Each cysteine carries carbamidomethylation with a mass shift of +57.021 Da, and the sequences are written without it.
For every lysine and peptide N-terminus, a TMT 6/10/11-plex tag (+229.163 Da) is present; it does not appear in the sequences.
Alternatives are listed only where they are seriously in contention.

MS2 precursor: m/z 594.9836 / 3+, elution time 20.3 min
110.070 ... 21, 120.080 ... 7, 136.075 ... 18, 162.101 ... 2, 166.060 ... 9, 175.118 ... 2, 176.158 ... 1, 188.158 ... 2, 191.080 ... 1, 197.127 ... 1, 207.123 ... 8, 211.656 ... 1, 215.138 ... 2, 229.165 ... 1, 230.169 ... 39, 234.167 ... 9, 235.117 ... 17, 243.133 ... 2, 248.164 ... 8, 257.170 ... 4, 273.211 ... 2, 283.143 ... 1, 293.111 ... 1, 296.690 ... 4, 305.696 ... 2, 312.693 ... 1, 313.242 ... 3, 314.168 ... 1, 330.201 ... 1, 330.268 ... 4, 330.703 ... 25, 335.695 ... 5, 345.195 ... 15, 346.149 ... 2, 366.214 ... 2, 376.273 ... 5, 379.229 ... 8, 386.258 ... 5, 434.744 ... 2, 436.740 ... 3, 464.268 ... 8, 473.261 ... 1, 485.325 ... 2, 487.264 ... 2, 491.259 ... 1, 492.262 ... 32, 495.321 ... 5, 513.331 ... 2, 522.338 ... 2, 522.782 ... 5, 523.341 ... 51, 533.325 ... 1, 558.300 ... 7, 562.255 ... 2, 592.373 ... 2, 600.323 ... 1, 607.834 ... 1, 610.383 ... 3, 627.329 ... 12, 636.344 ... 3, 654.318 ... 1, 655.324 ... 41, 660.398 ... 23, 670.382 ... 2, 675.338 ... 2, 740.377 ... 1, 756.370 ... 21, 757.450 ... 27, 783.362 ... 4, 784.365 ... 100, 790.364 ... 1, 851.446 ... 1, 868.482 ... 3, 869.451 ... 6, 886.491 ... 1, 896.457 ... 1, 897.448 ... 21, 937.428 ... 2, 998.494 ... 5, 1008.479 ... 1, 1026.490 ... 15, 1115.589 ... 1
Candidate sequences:
#1 DFYELEPHKF, probability 99%
Chemical formula: C80[13C]8H125N15[15N]2O22; Theoretical neutral mass: 1781.9394 Da; Precursor error: -5.9 ppm; Explained intensity: 80%; Backbone bonds with an ion: 8 of 9; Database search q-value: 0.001; Measured neutral mass: 1781.929 Da; Order not fixed by the main ion series: K9-F10
Ion assignments: 784.37 = b4, 523.34 = y2, 655.32 = b3, 230.17 = whole tag, 492.26 = b2, 757.45 = y4, 330.70 = y3^2+, 660.40 = y3, 756.37 = a4, 897.45 = b5, 110.07 = H immonium, 136.08 = Y immonium, 235.12 = internal PH, 345.20 = b1, 1026.49 = b6, 627.33 = a3, 207.12 = internal PH-CO, 379.23 = y4^2+, 464.27 = a2, 120.08 = F immonium, 869.45 = a5, 998.49 = a6, 495.32 = internal HK, 868.48 = y5-H2O, 592.37 = internal PHK, 215.14 = internal EL-CO, 243.13 = internal EL, 434.74 = y5-H2O^2+, 293.11 = internal YE, 886.49 = y5, 1008.48 = b6-H2O

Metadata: Proteolytic enzyme: trypsin. Spectra were acquired by HCD fragmentation.